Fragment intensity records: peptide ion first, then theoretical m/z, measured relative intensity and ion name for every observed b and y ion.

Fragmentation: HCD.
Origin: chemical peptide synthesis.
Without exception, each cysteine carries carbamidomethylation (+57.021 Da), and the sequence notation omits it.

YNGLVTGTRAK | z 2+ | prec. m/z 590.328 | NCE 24
278.114 29 b2
335.135 43 b3
448.219 29 b4
451.775 29 y9++
508.796 29 y10++
532.320 29 y5
633.368 100 y6
732.436 86 y7
902.542 43 y9

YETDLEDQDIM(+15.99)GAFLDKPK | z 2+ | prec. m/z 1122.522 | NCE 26
244.166 61 y2
293.113 36 b2
372.261 66 y3
487.287 27 y4
509.188 14 b4
600.372 32 y5
622.272 24 b5
747.440 35 y6
751.314 25 b6
818.477 8 y7
866.341 40 b7
868.432 57 y15++
875.499 42 y8
925.946 29 y16++
976.469 100 y17++
994.400 12 b8
1022.534 37 y9
1109.427 28 b9
1135.618 38 y10
1250.645 31 y11
1378.703 41 y12
1493.730 28 y13
1622.773 15 y14

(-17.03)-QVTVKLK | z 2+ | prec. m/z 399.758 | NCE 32
147.113 44 y1
211.108 15 b2
244.184 3 y4++
260.197 55 y2
294.708 55 y5++
312.155 41 b3
344.242 5 y6++
388.292 100 y3
411.224 9 b4
487.360 46 y4
539.319 1 b5
588.408 63 y5
652.403 13 b6

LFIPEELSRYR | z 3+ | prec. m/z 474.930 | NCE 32
175.119 3 y1
261.160 18 b2
347.703 3 y5++
412.225 7 y6++
476.746 3 y7++
525.272 100 y8++
581.814 39 y9++
655.349 14 y10++
952.485 1 y7
1049.537 2 y8

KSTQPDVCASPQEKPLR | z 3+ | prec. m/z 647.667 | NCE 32
175.119 11 y1
216.134 6 b2
257.179 4 y4++
288.203 2 y2
317.182 2 b3
329.164 3 b6++
378.698 6 b7++
385.256 38 y3
385.730 2 y6++
434.256 86 y7++
445.241 14 b4
458.713 6 b8++
477.772 19 y8++
494.232 4 b9++
513.351 24 y4
537.748 4 b10++
593.306 11 y10++
642.840 12 y11++
657.320 18 b6
700.354 5 y12++
748.880 65 y13++
756.389 28 b7
770.452 18 y6
812.909 3 y14++
827.399 2 b15++
863.433 6 y15++
867.505 100 y7
906.949 10 y16++
916.419 12 b8
954.537 26 y8
987.456 12 b9
1025.574 17 y9
1074.488 18 b10
1185.604 12 y10
1284.673 3 y11
1399.700 2 y12
1428.642 1 b13
1496.753 6 y13

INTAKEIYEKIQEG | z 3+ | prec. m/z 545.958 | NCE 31
205.082 8 y2
228.134 39 b2
329.182 10 b3
333.140 17 y3
400.219 3 b4
433.716 7 y7++
446.225 6 y4
574.320 26 y5
595.824 5 b10++
618.827 28 y10++
654.346 19 y11++
657.357 33 b6
703.362 36 y6
704.870 59 y12++
761.891 100 y13++
770.441 18 b7
866.425 43 y7
979.509 13 y8
1062.547 4 b9
1108.552 17 y9
1190.642 5 b10
1236.647 5 y10

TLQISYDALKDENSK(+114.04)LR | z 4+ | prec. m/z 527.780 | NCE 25
175.119 7 y1
215.139 50 b2
288.203 20 y2
309.190 6 y4++
343.198 19 b3
406.226 3 y9+++
429.905 6 y10+++
456.282 6 b4
522.602 13 y12+++
530.341 6 y3
543.314 6 b5
551.613 17 y13+++
552.294 17 y8++
589.307 25 y14+++
608.836 22 y9++
617.373 11 y4
631.994 31 y15+++
644.354 31 y10++
701.868 61 y11++
783.400 28 y12++
826.916 100 y13++
883.458 13 y14++
975.485 7 y7

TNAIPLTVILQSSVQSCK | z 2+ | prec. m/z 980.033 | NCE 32
147.113 2 y1
216.098 47 b2
287.135 100 b3
307.143 3 y2
394.175 5 y3
400.219 6 b4
497.272 1 b5
522.234 7 y4
621.302 3 y5
708.334 6 y6
780.427 3 y14++
795.367 14 y7
810.472 2 b8
923.425 9 y8
1036.509 14 y9
1149.593 13 y10
1248.662 6 y11
1349.709 7 y12
1462.793 1 y13
1559.846 39 y14

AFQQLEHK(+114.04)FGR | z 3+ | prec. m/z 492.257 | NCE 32
175.119 13 y1
219.113 40 b2
232.140 26 y2
347.171 8 b3
379.209 78 y3
379.706 66 y5++
444.228 19 y6++
500.770 54 y7++
564.799 30 y8++
621.347 100 y4
628.828 43 y9++
702.363 36 y10++
758.406 91 y5
887.448 65 y6
1000.532 63 y7
1128.591 9 y8